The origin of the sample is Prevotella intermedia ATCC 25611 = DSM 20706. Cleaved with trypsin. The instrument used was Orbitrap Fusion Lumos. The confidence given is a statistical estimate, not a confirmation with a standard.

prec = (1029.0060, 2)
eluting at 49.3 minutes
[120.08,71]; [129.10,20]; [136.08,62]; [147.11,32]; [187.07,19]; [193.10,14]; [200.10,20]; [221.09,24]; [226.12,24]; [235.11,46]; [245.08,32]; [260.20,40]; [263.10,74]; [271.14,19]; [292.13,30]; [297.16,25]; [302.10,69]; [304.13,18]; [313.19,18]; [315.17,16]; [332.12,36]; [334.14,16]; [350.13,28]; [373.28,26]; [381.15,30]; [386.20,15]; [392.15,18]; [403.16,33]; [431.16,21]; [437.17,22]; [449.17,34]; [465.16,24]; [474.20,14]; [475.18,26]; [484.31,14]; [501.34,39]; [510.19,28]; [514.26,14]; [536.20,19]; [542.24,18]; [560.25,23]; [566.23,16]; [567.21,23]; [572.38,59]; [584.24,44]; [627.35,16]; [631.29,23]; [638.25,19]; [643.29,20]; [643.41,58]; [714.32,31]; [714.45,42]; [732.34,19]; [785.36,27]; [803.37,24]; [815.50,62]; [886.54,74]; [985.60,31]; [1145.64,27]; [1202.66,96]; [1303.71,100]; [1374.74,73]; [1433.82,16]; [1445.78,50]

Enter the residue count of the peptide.
20 amino acid residues.

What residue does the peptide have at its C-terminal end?
Lysine, written K.

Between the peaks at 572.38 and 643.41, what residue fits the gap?
The residue mass of alanine (A) is 71.04, which matches the gap of 71.03.

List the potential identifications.
1. FDEGYAATGC(cam)VATAAAQILK	99%

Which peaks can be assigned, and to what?
147.11: y1 +K
260.20: y2 +L
373.28: y3 +I
501.34: y4 +Q
572.38: y5 +A
643.41: y6 +A
714.45: y7 +A
815.50: y8 +T
886.54: y9 +A
985.60: y10 +V
1145.64: y11 +C(cam)
1202.66: y12 +G
1303.71: y13 +T
1374.74: y14 +A
1445.78: y15 +A
263.10: b2 +FD
392.15: b3 +E
449.17: b4 +G
129.10: y1-H2O
484.31: y4-NH3
431.16: b4-H2O
235.11: a2
187.07: int(EG)
193.10: int(GY-CO)
200.10: int(AQ)
221.09: int(GY)
245.08: int(DE)
271.14: int(AAQ)
292.13: int(GYA)
302.10: int(DEG)
313.19: int(AQI)
315.17: int(ATAA)
332.12: int(EGY-H2O)
350.13: int(EGY)
465.16: int(DEGY)
120.08: Imm-F
136.08: Imm-Y

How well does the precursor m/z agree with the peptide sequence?
The error is +1.9 ppm, given a calculated m/z of 1029.0040.